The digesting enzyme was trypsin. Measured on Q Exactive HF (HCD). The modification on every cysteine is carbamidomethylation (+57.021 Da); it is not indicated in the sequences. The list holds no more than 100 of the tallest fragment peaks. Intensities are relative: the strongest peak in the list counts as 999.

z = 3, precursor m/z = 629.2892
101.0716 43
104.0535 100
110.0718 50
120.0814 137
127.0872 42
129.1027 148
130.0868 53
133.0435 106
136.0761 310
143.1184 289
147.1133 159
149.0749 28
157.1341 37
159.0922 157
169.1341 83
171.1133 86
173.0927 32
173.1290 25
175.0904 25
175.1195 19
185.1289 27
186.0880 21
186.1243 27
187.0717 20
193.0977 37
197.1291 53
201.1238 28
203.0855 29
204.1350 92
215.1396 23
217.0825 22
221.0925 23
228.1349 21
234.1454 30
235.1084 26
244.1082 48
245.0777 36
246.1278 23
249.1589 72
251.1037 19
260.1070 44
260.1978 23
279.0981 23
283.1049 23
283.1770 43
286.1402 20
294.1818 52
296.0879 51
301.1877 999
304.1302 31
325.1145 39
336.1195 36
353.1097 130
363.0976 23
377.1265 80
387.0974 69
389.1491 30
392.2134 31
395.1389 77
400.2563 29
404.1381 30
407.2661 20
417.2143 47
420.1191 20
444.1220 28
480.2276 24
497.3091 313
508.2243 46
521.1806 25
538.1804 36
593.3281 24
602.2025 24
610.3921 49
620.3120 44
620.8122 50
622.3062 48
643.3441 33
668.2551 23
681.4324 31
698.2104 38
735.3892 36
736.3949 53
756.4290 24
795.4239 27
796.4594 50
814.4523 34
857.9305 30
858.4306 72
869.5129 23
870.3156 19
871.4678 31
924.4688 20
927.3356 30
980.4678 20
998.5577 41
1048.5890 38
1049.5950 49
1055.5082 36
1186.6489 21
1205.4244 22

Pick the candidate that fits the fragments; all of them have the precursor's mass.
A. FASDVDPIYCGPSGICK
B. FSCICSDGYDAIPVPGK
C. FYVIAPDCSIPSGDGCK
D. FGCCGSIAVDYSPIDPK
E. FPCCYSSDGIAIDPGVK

B = FSCICSDGYDAIPVPGK. Tally of matched b and y ions: 1 for A, 16 for B, 1 for C, 1 for D and 3 for E.

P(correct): 0.99
Assignments: 147.1133 = y_1 | 204.1350 = y_2 | 301.1877 = y_3 | 400.2563 = y_4 | 497.3091 = y_5 | 249.1589 = y_5 2+ | 610.3921 = y_6 | 681.4324 = y_7 | 796.4594 = y_8 | 235.1084 = b_2 | 395.1389 = b_3 | 508.2243 = b_4 | 668.2551 = b_5 | 870.3156 = b_7 | 927.3356 = b_8 | 1205.4244 = b_10 | 129.1027 = y_1-H2O | 130.0868 = y_1-NH3 | 186.1243 = y_2-H2O | 283.1770 = y_3-H2O | 377.1265 = b_3-H2O | 480.2276 = a_4 | 157.1341 = int AI-CO | 169.1341 = int PV-CO | 185.1289 = int AI | 187.0717 = int DA | 193.0977 = int GY-CO | 197.1291 = int PV | 221.0925 = int GY | 251.1037 = int YD-CO | 279.0981 = int YD | 294.1818 = int PVP | 336.1195 = int DGY | 363.0976 = int CSD | 407.2661 = int IPVP | 420.1191 = int CSDG | 120.0814 = immonium F | 133.0435 = immonium C(cam) | 136.0761 = immonium Y